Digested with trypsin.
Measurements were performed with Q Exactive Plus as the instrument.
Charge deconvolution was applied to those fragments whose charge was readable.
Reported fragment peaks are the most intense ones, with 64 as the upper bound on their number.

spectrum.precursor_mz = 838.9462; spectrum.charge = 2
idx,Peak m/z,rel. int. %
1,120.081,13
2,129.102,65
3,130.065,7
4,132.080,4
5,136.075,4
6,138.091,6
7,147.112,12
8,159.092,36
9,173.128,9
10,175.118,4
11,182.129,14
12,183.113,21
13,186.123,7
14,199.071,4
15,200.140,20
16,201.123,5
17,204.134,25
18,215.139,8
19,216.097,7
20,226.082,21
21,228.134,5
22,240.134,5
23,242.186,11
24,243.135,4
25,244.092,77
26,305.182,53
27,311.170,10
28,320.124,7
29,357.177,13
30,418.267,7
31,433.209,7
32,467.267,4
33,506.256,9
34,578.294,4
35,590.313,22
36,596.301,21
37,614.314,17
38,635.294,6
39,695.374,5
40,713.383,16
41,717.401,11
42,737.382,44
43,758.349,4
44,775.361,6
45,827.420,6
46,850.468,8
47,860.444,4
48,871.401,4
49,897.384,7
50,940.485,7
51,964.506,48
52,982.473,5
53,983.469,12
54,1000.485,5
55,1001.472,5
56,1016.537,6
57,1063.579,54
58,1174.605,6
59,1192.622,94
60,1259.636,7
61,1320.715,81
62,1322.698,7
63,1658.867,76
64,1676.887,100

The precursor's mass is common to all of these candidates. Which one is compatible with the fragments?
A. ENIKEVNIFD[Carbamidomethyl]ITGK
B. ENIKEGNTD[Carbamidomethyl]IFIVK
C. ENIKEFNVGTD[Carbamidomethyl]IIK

Answer: A
b and y ions matched to peaks: 18 for A, 8 for B and 8 for C.

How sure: highly likely, 90%
Peak identities:
1676.887 → precursor
1192.622 → y10
1320.715 → y11
244.092 → b2
129.102 → y1-H2O
1063.579 → y9
305.182 → y3
964.506 → y8
737.382 → y6
204.134 → y2
590.313 → y5
226.082 → b2-H2O
596.301 → b5-H2O
200.140 → internal NI-CO
614.314 → b5
713.383 → b6
357.177 → b3
120.081 → Imm-F
147.112 → y1
242.186 → internal IK
717.401 → y12^2+
850.468 → y7
215.139 → internal IT
433.209 → internal IFD[Carbamidomethyl]
216.097 → a2
418.267 → y4
186.123 → y2-H2O
1259.636 → b10
320.124 → internal FD[Carbamidomethyl]
1174.605 → y10-H2O
827.420 → b7
695.374 → b6-H2O
228.134 → internal NI
467.267 → b4-H2O